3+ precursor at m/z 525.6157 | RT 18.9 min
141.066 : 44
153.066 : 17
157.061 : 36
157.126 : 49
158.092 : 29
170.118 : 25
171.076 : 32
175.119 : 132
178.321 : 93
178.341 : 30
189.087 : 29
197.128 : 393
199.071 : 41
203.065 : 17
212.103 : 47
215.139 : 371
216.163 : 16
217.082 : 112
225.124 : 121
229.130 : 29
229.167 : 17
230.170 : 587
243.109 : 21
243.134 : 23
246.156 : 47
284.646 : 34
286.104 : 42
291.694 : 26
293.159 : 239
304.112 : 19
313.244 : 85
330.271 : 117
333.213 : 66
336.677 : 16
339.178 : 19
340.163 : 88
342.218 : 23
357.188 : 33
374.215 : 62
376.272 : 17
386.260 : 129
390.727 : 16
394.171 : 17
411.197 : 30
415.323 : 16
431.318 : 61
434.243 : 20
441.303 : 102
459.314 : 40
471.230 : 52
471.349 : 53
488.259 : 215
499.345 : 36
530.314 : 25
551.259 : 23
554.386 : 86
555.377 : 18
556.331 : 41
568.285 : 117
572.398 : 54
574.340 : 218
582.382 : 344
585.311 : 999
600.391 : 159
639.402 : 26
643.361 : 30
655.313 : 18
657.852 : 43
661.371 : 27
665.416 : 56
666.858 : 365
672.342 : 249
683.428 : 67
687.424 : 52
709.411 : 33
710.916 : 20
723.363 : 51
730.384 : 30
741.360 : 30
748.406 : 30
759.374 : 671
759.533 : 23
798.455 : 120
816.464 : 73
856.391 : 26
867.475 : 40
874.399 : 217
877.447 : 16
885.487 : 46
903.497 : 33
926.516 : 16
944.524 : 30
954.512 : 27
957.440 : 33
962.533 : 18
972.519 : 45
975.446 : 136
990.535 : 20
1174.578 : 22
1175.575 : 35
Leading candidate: ELK[+229.1629]TDSSPNQAR
Probability correct: 99%
Mods: a TMT 6/10/11-plex tag on K3 | Calculated monoisotopic mass: 1573.8263 Da | Share of listed intensity explained: 78% | Bonds covered: 10 of 11 | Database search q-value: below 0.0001 | Protein's organism: Homo sapiens
Assignments: y1 +R 175.12 | y2 +A 246.16 | y3 +Q 374.22 | y4 +N 488.26 | y5 +P 585.31 | y5²⁺ 293.16 | y6 +S 672.34 | y6²⁺ 336.68 | y7 +S 759.37 | y8 +D 874.40 | y9 +T 975.45 | y10²⁺ +K[+229.1629] 666.86 | b2 +EL 243.13 | b3 +K[+229.1629] 600.39 | b5 +TD 816.46 | b6 +S 903.50 | b7 +S 990.54 | y1-NH3 158.09 | y2-NH3 229.13 | y3-NH3 357.19 | y4-NH3 471.23 | y5-NH3 568.29 | y5-NH3²⁺ 284.65 | y6-NH3 655.31 | y7-H2O 741.36 | y8-H2O 856.39 | y9-H2O 957.44 | y10-H2O²⁺ 657.85 | b2-H2O 225.12 | b3-H2O 582.38 | b3-H2O²⁺ 291.69 | b4-H2O 683.43 | b4-H2O²⁺ 342.22 | b5-H2O 798.46 | b6-H2O 885.49 | b7-H2O 972.52 | a2 215.14 | a3 572.40 | a7 962.53 | internal TD-CO 189.09 | internal TD-H2O 199.07 | internal DS 203.07 | internal PN 212.10 | internal TD 217.08 | internal NQ 243.11 | internal TDS-H2O 286.10 | internal TDS 304.11 | internal PNQ 340.16 | internal PNQA 411.20 | internal K[+229.1629]T-CO 431.32 | internal K[+229.1629]T-H2O 441.30 | internal K[+229.1629]T 459.31 | internal LK[+229.1629] 471.35 | internal K[+229.1629]TD-H2O 556.33 | internal K[+229.1629]TD 574.34 | internal K[+229.1629]TDS 661.37 | internal LK[+229.1629]TD 687.42 | intact tag 230.17

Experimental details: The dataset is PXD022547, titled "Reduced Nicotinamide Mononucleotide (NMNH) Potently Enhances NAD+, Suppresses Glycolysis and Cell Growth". In terms of species, the sample is from Homo sapiens. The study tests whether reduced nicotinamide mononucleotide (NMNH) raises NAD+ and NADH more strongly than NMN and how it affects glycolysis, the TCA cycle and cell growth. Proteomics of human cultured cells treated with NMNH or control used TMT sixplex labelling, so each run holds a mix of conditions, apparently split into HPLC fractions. Sample conditions: material: cultured cells. Digestion of the proteins employed trypsin. The mass spectrometer used was Orbitrap Fusion Lumos, with HCD as the fragmentation method.